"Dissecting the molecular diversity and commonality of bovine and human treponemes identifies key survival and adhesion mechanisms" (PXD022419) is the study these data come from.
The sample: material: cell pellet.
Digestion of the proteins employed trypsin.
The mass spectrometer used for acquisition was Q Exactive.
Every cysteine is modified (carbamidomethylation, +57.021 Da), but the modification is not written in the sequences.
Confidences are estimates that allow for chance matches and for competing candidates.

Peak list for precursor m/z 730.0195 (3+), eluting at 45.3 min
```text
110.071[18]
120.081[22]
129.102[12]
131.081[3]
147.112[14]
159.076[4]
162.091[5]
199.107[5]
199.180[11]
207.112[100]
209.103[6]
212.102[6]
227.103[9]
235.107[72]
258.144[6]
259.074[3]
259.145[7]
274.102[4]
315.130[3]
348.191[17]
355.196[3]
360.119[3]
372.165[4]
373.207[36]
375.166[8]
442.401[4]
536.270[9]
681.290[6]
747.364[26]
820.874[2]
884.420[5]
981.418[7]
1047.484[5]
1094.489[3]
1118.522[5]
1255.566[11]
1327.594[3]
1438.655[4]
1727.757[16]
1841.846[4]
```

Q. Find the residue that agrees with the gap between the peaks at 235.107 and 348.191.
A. Subtraction gives 113.084, which matches the residue mass of leucine or isoleucine (L/I) (113.084).

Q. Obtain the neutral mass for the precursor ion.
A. First m/z − 1.00728, then × 3: 2187.037 Da.

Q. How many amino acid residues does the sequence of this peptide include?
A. 19 amino acid residues.

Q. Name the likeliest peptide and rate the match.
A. SFLISADQAHAYHPNYPEK (0.99)

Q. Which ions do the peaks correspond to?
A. 110.071 [imm. H] | 120.081 [imm. F] | 129.102 [y1-H2O] | 131.081 [internal SA-CO] | 147.112 [y1] | 159.076 [internal SA] | 199.107 [internal PE-CO] | 207.112 [a2] | 209.103 [internal AH] | 212.102 [internal PN] | 227.103 [internal PE] | 235.107 [b2] | 258.144 [y2-H2O] | 274.102 [internal SAD] | 315.130 [internal ADQ] | 348.191 [b3] | 355.196 [y3-H2O] | 372.165 [internal HAY] | 373.207 [y3] | 375.166 [internal PNY] | 536.270 [y4] | 747.364 [y6] | 820.874 [y14²⁺] | 884.420 [y7] | 1047.484 [y8] | 1118.522 [y9] | 1727.757 [y15]

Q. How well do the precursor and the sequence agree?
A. The m/z should be 730.0201 in theory, so the error is -0.8 ppm.

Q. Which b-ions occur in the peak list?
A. b2 and b3.